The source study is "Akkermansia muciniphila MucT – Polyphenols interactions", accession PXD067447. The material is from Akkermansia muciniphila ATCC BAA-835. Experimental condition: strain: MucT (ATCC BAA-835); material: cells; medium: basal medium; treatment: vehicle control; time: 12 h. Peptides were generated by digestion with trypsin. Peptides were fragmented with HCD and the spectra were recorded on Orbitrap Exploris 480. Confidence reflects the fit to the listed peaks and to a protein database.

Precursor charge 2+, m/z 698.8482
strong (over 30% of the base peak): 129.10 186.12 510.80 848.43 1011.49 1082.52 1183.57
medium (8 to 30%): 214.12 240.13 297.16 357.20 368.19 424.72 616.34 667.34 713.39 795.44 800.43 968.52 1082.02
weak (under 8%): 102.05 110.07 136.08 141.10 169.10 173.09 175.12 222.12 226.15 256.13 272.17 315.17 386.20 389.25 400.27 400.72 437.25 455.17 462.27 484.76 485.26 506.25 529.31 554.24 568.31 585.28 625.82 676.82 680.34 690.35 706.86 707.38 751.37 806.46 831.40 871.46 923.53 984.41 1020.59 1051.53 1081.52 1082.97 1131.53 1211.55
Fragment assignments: 175.12 is y1 +R, 437.25 is y3 +VY, 680.34 is y5 +QD, 751.37 is y6 +A, 848.43 is y7 +P, 424.72 is y7++, 1011.49 is y8 +Y, 506.25 is y8++, 1082.52 is y9 +A, 1183.57 is y10 +T, 214.12 is b2 +NV, 315.17 is b3 +T, 386.20 is b4 +A, 831.40 is y7-NH3, 297.16 is b3-H2O, 368.19 is b4-H2O, 186.12 is a2, 141.10 is internal PA-CO, 169.10 is internal PA, 173.09 is internal TA, 136.08 is Imm-Y
Possible peptides:
- NVTAYPAQDVYR [near certain, 99%]
Mods: none | Cleavages seen: 8 of 11 | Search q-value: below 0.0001 | Source protein: DJ-1 family protein (Amuc_0946, B2UQP3) | Position in protein: 117-128 | Organism: Akkermansia muciniphila | Measured neutral mass: 1395.682 Da | Order not shown by the fragments: N1-V2, Q8-D9, V10-Y11